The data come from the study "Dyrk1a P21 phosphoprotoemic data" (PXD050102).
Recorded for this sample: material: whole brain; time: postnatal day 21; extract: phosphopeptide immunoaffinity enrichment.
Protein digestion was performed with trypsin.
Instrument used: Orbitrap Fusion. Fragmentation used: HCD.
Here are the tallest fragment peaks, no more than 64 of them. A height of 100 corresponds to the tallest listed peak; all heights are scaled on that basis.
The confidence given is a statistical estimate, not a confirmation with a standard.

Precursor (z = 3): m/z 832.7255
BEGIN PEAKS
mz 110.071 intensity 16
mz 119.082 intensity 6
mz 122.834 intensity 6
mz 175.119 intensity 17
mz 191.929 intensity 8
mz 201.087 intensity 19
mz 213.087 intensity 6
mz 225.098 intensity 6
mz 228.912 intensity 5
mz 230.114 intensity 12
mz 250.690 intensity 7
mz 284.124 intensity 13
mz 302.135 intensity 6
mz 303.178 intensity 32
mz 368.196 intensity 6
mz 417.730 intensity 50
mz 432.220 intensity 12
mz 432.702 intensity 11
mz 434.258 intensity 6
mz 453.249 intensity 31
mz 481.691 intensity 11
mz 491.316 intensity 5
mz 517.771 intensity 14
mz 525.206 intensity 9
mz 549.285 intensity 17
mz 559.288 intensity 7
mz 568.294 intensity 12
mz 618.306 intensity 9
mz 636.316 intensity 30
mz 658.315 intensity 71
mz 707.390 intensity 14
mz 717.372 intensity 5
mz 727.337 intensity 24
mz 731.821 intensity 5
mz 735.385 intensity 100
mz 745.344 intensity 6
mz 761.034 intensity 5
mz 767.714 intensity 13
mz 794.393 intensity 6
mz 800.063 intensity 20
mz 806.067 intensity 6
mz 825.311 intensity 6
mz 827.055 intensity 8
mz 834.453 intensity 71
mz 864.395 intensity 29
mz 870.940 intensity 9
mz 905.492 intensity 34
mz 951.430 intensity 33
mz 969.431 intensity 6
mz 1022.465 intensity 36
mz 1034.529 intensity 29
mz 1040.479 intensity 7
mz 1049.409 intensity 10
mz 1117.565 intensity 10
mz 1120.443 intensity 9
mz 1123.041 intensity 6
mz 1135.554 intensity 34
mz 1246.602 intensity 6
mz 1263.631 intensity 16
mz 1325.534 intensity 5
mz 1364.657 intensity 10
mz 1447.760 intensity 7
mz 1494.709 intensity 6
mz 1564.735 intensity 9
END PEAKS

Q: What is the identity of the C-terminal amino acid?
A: That is arginine (R).

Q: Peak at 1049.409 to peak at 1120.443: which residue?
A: Difference 71.034, in line with alanine (A) (residue mass 71.037).

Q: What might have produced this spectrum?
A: [+304.2071]-EDSVVAETQLASHS[+79.9663]PEEQR, probability 0.99

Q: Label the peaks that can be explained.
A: y1 = 175.119, y2 = 303.178, y3 = 432.220, y5 = 658.315, y6 = 825.311, y7++ = 481.691, y8 = 1049.409, y8++ = 525.206, y9 = 1120.443, y12++ = 731.821, b1 = 434.258, b2 = 549.285, b3 = 636.316, b4 = 735.385, b5 = 834.453, b6 = 905.492, b7 = 1034.529, b9 = 1263.631, b11 = 1447.760, y6-H3PO4 = 727.337, y7-H3PO4 = 864.395, y7-H3PO4++ = 432.702, y8-H3PO4 = 951.430, y9-H3PO4 = 1022.465, y10-H3PO4 = 1135.554, y12-H3PO4 = 1364.657, y14-H3PO4 = 1564.735, b3-H2O = 618.306, b4-H2O = 717.372, b8-H2O = 1117.565, b9-NH3 = 1246.602, b14-H3PO4++ = 870.940, a4 = 707.390, precursor-H3PO4+++ = 800.063, precursor-NH3+++ = 827.055, internal-AE = 201.087, internal-SH = 225.098, internal-TQ = 230.114, internal-DSV-H2O = 284.124, internal-DSV = 302.135, Imm-H = 110.071

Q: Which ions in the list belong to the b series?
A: b1, b2, b3, b4, b5, b6, b7, b9 and b11.

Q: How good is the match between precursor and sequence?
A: The expected m/z is 832.7240, making the error +1.8 ppm.

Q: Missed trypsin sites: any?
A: Missed sites: 0.

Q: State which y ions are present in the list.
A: y1, y2, y3, y5, y6, y7, y8, y9 and y12.